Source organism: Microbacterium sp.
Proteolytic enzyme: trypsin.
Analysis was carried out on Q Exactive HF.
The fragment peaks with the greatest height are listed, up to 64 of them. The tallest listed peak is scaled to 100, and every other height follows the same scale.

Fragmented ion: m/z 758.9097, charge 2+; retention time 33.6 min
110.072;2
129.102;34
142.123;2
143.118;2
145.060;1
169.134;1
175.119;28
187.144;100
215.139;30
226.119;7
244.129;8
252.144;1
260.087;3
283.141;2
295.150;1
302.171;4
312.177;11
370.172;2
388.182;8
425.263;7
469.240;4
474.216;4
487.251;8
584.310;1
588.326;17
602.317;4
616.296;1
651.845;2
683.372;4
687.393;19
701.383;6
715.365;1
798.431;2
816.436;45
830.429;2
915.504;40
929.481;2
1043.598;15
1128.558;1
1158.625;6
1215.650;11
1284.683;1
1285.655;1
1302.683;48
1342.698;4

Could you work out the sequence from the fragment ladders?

The neutral mass calculated from the precursor m/z 758.9097 and charge 2+ is 1515.805 Da.

Stepping through the y ions from the C-terminus, beginning from water plus a proton (19.018):
y1 175.119: +156.101 = R
y2 312.177: +137.058 = H
y3 425.263: +113.086 = L/I
y4 588.326: +163.063 = Y
y5 687.393: +99.067 = V
y6 816.436: +129.043 = E
y7 915.504: +99.068 = V
y8 1043.598: +128.094 = K
y9 1158.625: +115.027 = D
y10 1215.650: +57.025 = G
y11 1302.683: +87.033 = S
Final y -> MH+: 214.13 = maybe L/I + T; order not shown

b series, reading in from the N-terminus, initial value a proton (1.007):
b2 215.139: +214.132 = maybe L/I + T; order not shown
b3 302.171: +87.032 = S
b5 474.216: +172.045 = maybe D + G; order not shown
b6 602.317: +128.101 = K
b7 701.383: +99.066 = V
b8 830.429: +129.046 = E
b? 1342.698: +512.269 = residues left unassigned
Last b ion to MH+ minus water: 156.10 = R

These steps get as far as <214.132>SGDKVEVYLHR, leaving the gaps open. L = Leu or Ile.

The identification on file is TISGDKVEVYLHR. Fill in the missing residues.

The gap of 214.132 is TI, calculated 214.132.
The peptide's calculated mass is 1515.805 Da.

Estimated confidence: 99%
What each peak is: 110.07 -> imm. H, 145.06 -> internal SG, 175.12 -> y1, 187.14 -> a2, 215.14 -> b2, 244.13 -> internal DK, 260.09 -> internal SGD, 295.15 -> y2-NH3, 302.17 -> b3, 312.18 -> y2, 388.18 -> internal SGDK, 425.26 -> y3, 474.22 -> b5, 584.31 -> b6-H2O, 588.33 -> y4, 602.32 -> b6, 651.85 -> y11++, 683.37 -> b7-H2O, 687.39 -> y5, 701.38 -> b7, 798.43 -> y6-H2O, 816.44 -> y6, 830.43 -> b8, 915.50 -> y7, 1043.60 -> y8, 1158.63 -> y9, 1215.65 -> y10, 1284.68 -> y11-H2O, 1285.66 -> y11-NH3, 1302.68 -> y11, 1342.70 -> b12